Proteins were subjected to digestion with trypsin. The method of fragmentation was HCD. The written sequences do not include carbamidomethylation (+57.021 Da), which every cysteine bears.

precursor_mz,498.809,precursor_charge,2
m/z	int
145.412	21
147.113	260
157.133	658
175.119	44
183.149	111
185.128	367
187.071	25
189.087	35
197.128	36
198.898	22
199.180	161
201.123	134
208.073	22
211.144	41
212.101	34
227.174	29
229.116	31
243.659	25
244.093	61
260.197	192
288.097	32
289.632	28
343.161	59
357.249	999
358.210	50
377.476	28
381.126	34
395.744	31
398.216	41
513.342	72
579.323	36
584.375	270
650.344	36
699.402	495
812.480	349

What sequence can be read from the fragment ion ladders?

The precursor at m/z 498.809, charge 2+, has a neutral mass of 995.603 Da.

y-ion series, C-terminus onward, starting at 19.018 (water plus a proton):
y1 147.113: +128.095 = K
y2 260.197: +113.084 = L/I
y3 357.249: +97.052 = P
y ion 513.342: +156.093 = a gap (could be R, or G + V, in either order)
y ion 584.375: +71.033 = A
y ion 699.402: +115.027 = D
y ion 812.480: +113.078 = L/I
Difference between MH+ and the last y ion: 184.13 = a gap (could be A + L/I, in either order)

From these steps alone: (184.13 Da)LDA(156.093 Da)PLK. L is written for L/I.

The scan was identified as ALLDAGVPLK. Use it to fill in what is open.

184.13: AL, 184.121 by calculation
156.093: GV, 156.090 by calculation
Whole peptide: calculated 995.602 Da, measured 995.603.

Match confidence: near certain, 99%
Fragment matches: y1 147.113; y2 260.197; y3 357.249; y5 513.342; y6 584.375; y7 699.402; y8 812.480; b2 185.128; a2 157.133; int. PL-CO 183.149; int. DA 187.071; int. VP 197.128; int. LL-CO 199.180; int. LD-CO 201.123; int. PL 211.144; int. LL 227.174; int. LD 229.116; int. DAG 244.093; int. DAGV 343.161